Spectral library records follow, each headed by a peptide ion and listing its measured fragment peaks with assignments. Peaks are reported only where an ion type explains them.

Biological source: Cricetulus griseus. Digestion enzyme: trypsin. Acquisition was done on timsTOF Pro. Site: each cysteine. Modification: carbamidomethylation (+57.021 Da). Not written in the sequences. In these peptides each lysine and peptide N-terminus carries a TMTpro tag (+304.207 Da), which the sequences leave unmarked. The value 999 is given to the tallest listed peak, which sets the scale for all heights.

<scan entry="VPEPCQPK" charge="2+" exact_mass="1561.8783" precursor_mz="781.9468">
<mzs>305.212 376.287 386.150 404.282 451.318 548.371 602.383 612.240 630.376 659.405 676.430 836.457 887.466 916.476 933.515 1015.520 1062.557 1159.611 1562.880</mzs>
<intensities>32 70 18 229 13 213 15 28 97 19 43 14 13 25 196 36 10 215 999</intensities>
<ann>"intact tag" "a1+" "PCQ internal" "b1+" "y1+" "y2+" "a3+" "PEPCQ internal" "b3+" "y3-NH3+" "y3+" "y4+" "b5+" "y5-NH3+" "y5+" "b6+" "y6+" "y7+" "prec+"</ann>
</scan>
Posterior probability: 99%